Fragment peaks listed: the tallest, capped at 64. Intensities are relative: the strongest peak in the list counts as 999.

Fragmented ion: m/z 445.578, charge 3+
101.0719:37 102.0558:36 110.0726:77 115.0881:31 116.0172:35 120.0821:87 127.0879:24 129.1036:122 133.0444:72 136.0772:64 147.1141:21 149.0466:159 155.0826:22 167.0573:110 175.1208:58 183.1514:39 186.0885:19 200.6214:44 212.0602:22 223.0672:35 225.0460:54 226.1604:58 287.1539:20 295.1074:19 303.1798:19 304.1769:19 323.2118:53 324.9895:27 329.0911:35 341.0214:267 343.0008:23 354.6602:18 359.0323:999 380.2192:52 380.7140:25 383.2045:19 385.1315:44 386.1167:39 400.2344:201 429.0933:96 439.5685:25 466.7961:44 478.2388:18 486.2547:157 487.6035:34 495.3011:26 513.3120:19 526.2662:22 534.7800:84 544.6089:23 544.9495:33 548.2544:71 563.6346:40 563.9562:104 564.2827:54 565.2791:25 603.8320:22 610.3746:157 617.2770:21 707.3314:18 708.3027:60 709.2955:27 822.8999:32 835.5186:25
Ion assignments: 101.0719 = a1 | 133.0444 = imm(C(cam)) | 175.1208 = y1 | 186.0885 = b2 | 200.6214 = y4²⁺ | 303.1798 = y3 | 323.2118 = internal-PPK | 329.0911 = b3-NH3 | 354.6602 = b7-NH3²⁺ | 383.2045 = y4-NH3 | 385.1315 = b4-H2O | 386.1167 = b4-NH3 | 400.2344 = y4 | 439.5685 = prec-H2O³⁺ | 466.7961 = y9²⁺ | 495.3011 = y10²⁺ | 513.3120 = y5 | 603.8320 = y12²⁺ | 610.3746 = y6 | 707.3314 = b7-H2O | 835.5186 = y8
Peptide candidates:
* QGC[Carbamidomethyl]GPPKPLPAGR: 99%
Mods: carbamidomethylation on C3
Molecular formula: C57H95N19O16S
Theoretical neutral mass: 1333.6925 Da
Matched intensity: 23%
Backbone bonds with an ion: 10 of 12
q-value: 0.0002
Protein match: Glypican-4 (GPC4, O75487)
Protein's organism: Homo sapiens
Measured neutral mass: 1333.712 Da
Termini: one end was not made by the enzyme
Residues whose order the peaks leave open: P6-K7, A11-G12

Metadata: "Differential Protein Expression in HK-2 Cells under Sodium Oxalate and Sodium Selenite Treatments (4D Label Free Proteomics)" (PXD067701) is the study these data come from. Species sampled: Homo sapiens. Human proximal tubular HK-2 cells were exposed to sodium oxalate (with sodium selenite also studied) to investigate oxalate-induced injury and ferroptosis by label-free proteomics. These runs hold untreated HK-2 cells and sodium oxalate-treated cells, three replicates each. Digestion: trypsin. Acquisition: HCD on Q Exactive.